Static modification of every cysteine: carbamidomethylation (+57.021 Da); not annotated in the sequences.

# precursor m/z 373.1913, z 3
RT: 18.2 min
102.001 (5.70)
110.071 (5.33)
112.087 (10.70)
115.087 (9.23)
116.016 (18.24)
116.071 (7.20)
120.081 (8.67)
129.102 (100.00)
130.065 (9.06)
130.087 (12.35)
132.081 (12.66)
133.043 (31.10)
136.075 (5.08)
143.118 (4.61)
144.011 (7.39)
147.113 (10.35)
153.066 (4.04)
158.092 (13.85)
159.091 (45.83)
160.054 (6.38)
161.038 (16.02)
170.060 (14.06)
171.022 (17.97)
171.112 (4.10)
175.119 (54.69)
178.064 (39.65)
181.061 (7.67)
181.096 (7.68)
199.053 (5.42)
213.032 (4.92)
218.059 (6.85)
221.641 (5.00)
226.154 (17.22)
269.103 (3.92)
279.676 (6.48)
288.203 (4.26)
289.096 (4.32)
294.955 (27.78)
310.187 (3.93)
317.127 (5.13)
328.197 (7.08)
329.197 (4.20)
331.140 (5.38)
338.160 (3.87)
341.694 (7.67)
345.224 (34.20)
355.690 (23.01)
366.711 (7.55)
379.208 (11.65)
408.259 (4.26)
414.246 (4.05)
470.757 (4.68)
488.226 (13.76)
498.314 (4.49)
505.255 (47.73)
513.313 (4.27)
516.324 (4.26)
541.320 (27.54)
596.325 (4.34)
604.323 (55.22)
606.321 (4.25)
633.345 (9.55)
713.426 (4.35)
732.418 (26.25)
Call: CQPKVCGLR (almost certain)
Chemical formula: C45H80N16O13S2; Neutral mass: 1116.552 Da; Order taken from the database: C1-Q2
Peak identities:
- 604.32: y5
- 175.12: y1
- 505.26: y4
- 345.22: y3
- 133.04: a1
- 732.42: y6
- 158.09: y1-NH3
- 488.23: y4-NH3
- 112.09: immonium R-NH3
- 366.71: y6²⁺
- 328.20: y3-NH3
- 331.14: int CGL
- 317.13: int VCG
- 470.76: y8-NH3²⁺
- 289.10: b2
- 288.20: y2

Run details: Experimental condition: run type: standard. Ions fragmented via HCD. The sample consists of synthetic peptides.